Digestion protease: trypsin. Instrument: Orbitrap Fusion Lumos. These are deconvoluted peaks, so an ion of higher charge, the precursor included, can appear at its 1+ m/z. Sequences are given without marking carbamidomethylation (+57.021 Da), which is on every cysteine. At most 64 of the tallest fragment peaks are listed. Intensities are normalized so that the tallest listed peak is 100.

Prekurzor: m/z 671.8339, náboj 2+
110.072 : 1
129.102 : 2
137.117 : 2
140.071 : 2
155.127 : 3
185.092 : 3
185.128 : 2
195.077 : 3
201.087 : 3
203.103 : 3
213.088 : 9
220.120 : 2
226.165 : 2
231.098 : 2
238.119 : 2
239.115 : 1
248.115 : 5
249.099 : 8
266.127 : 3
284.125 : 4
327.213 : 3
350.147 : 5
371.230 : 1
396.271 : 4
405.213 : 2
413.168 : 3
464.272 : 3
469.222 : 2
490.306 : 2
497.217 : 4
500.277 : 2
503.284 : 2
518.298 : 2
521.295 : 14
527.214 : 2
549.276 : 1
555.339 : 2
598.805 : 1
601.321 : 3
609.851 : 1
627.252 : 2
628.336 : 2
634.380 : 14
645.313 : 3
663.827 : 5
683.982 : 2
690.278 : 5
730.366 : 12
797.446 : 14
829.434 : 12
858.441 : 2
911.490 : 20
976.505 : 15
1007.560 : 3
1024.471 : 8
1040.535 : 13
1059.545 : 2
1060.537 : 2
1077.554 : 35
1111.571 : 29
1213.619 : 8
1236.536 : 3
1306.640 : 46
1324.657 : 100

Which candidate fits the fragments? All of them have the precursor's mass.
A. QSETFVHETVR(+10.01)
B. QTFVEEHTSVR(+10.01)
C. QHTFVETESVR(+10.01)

C
Matching the b and y ions to the spectrum gives 1 for A, 2 for B and 9 for C.

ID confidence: very strong, 99%
Matched peaks: 110.072 is H immonium, 185.128 is y1, 248.115 is b2-H2O, 249.099 is b2-NH3, 266.127 is b2, 350.147 is b3-NH3, 371.230 is y3, 497.217 is b4-NH3, 500.277 is y4, 598.805 is y10-H2O(2+), 601.321 is y5, 730.366 is y6, 829.434 is y7, 976.505 is y8, 1059.545 is y9-H2O, 1077.554 is y9